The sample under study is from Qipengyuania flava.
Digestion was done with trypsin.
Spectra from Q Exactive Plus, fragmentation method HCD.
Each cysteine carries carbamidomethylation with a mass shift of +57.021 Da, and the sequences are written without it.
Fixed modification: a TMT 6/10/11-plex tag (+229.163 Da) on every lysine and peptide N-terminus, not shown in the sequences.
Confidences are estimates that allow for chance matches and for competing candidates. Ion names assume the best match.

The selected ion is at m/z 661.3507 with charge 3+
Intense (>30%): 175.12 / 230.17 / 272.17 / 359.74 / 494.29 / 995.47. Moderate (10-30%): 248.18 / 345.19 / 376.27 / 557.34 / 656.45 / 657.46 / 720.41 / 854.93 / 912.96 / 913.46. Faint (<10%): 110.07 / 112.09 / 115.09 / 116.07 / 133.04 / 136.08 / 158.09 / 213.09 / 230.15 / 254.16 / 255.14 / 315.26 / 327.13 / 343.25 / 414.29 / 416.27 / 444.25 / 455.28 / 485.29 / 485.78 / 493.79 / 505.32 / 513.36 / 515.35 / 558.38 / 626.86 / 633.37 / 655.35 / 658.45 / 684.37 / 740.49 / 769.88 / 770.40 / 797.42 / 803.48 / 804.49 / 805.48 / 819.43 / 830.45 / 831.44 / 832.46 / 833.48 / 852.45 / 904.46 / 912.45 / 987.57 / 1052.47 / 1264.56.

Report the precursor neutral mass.
Take the m/z, subtract 1.00728, multiply what remains by 3, and you get 1981.030 Da.

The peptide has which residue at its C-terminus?
R, that is, arginine.

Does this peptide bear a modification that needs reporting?
No, nothing to report.

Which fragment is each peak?
175.12 -> y1 | 359.74 -> y4++ | 987.57 -> y7 | 494.29 -> y7++ | 769.88 -> y11++ | 819.43 -> y12++ | 345.19 -> b1 | 444.25 -> b2 | 557.34 -> b3 | 720.41 -> b4 | 995.47 -> b6 | 1052.47 -> b7 | 1264.56 -> b9 | 904.46 -> b12++ | 158.09 -> y1-NH3 | 515.35 -> y2-NH3 | 485.29 -> y7-H2O++ | 485.78 -> y7-NH3++ | 416.27 -> a2 | 655.35 -> precursor-H2O+++ | 213.09 -> int. PD | 112.09 -> immonium R-NH3 | 133.04 -> immonium C(cam) | 136.08 -> immonium Y | 230.17 -> whole tag

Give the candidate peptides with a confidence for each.
DVLYCDGPDSVKR [99%]

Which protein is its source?
Isoleucine--tRNA ligase (ileS, A0A3T1CEP5), residues 776 to 788.

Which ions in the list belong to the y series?
y1, y4, y7, y11 and y12.

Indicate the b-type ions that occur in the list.
b1, b2, b3, b4, b6, b7, b9 and b12.

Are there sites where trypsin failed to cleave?
Number missed: 1, directly after K12.